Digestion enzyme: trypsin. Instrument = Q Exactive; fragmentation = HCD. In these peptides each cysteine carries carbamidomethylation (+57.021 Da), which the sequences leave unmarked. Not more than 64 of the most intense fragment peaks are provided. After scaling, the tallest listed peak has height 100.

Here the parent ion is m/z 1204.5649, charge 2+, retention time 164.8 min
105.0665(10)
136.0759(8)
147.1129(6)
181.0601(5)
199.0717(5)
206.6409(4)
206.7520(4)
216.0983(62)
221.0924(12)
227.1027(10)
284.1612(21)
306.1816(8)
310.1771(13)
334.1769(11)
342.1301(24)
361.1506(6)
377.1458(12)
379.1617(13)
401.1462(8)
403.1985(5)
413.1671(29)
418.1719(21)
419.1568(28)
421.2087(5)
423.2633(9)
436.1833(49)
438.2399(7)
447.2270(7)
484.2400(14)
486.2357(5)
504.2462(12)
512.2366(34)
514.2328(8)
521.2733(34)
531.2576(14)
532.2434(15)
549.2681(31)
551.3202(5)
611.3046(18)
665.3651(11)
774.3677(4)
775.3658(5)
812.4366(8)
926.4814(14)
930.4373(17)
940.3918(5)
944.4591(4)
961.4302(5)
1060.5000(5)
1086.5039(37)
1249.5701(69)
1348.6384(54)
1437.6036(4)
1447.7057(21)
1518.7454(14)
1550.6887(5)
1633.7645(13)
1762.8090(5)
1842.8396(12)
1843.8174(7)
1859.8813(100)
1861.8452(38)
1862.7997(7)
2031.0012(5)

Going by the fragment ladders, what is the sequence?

The precursor, m/z 1204.5649 with charge state 2+, has neutral mass 2407.115 Da.

Here is the y series, read from the C-terminus and starting from water plus a proton (19.018):
y1 147.1129: +128.0951 = K
y2 310.1771: +163.0642 = Y
y3 423.2633: +113.0862 = L/I
y4 551.3202: +128.0569 = Q
y5 665.3651: +114.0449 = N
y6 812.4366: +147.0715 = F
y7 926.4814: +114.0448 = N
y8 1086.5039: +160.0225 = C(+57.02)
y9 1249.5701: +163.0662 = Y
y10 1348.6384: +99.0683 = V
y11 1447.7057: +99.0673 = V
y12 1518.7454: +71.0397 = A
y13 1633.7645: +115.0191 = D
y14 1762.8090: +129.0445 = E
y15 1859.8813: +97.0723 = P
From the end of the y ladder to the whole peptide (MH+): 548.24 = a gap, not read here

b ions, from the N-terminus, starting at a proton (1.007):
b2 216.0983: +215.0910 = possibly N + T, or Q + S (order not shown)
b3 379.1617: +163.0634 = Y
b4 436.1833: +57.0216 = G
b5 549.2681: +113.0848 = L/I
b7 775.3658: +226.0977 = possibly E + P (order not shown)
b ion 961.4302: +186.0644 = possibly W, or A + D, or E + G (order not shown)
b ion 1060.5000: +99.0698 = V

The steps fix [215.0910]YGLPEDAVVYCNFNQLYK, where a mass stands for residues that they leave open. Mass does not tell L from I, so L stands for either.

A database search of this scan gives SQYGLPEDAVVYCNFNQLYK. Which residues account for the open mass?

215.0910 = SQ (calculated 215.091)
Whole peptide: calculated 2407.115 Da, measured 2407.115.

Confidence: confident, 99%
Peak identities: 136.0759 [immonium Y]; 147.1129 [y1]; 199.0717 [b2-NH3]; 216.0983 [b2]; 221.0924 [int. YG]; 227.1027 [int. PE]; 310.1771 [y2]; 334.1769 [int. YGL]; 342.1301 [int. PED]; 361.1506 [b3-H2O]; 379.1617 [b3]; 413.1671 [int. PEDA]; 418.1719 [b4-H2O]; 419.1568 [b4-NH3]; 423.2633 [y3]; 436.1833 [b4]; 512.2366 [int. PEDAV]; 521.2733 [a5]; 531.2576 [b5-H2O]; 532.2434 [b5-NH3]; 549.2681 [b5]; 551.3202 [y4]; 611.3046 [int. PEDAVV]; 665.3651 [y5]; 775.3658 [b7]; 812.4366 [y6]; 926.4814 [y7]; 930.4373 [y15^2+]; 961.4302 [b9]; 1060.5000 [b10]; 1086.5039 [y8]; 1249.5701 [y9]; 1348.6384 [y10]; 1447.7057 [y11]; 1518.7454 [y12]; 1633.7645 [y13]; 1762.8090 [y14]; 1842.8396 [y15-NH3]; 1859.8813 [y15]